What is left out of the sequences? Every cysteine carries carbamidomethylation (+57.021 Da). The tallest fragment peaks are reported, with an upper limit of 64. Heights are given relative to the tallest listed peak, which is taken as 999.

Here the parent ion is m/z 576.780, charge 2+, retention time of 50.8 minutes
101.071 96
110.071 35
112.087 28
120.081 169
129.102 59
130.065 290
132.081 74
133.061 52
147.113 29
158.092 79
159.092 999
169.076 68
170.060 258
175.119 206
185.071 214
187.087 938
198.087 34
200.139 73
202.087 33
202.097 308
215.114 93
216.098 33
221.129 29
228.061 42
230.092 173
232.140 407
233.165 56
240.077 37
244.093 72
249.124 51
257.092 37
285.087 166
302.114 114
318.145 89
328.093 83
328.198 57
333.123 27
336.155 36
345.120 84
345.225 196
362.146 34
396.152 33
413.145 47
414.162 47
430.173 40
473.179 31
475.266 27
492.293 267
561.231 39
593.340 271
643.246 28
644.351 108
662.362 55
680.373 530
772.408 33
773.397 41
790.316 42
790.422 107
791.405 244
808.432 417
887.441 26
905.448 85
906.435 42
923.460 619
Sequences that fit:
1. (carb)-WDQSTFLGR: 0.50
2. (carb)-WDQSTFIGR: 0.50
The I/L forms fit the peaks equally well.
Peak identities for the leading candidate:
175.119 y1 +R
232.140 y2 +G
345.225 y3 +L
492.293 y4 +F
593.340 y5 +T
680.373 y6 +S
808.432 y7 +Q
923.460 y8 +D
230.092 b1 +(carb)-W
345.120 b2 +D
473.179 b3 +Q
158.092 y1-NH3
215.114 y2-NH3
328.198 y3-NH3
475.266 y4-NH3
662.362 y6-H2O
790.422 y7-H2O
791.405 y7-NH3
905.448 y8-H2O
906.435 y8-NH3
643.246 b5-H2O
790.316 b6-H2O
202.097 a1
198.087 QS-H2O internal
216.098 QS internal
221.129 TF-CO internal
244.093 DQ internal
249.124 TF internal
318.145 STF-H2O internal
336.155 STF internal
101.071 Imm-Q
112.087 Imm-R-NH3
120.081 Imm-F
159.092 Imm-W

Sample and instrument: The sample was sourced from Homo sapiens. Sample conditions: clinical group: histologically normal; time: adult; material: CD4+ T cells; extract: basic reversed-phase peptide fractionation; method: basic reversed-phase fractionation, LTQ Orbitrap Velos; fraction: 10. Proteins were proteolysed with trypsin. The data were collected using HCD fragmentation.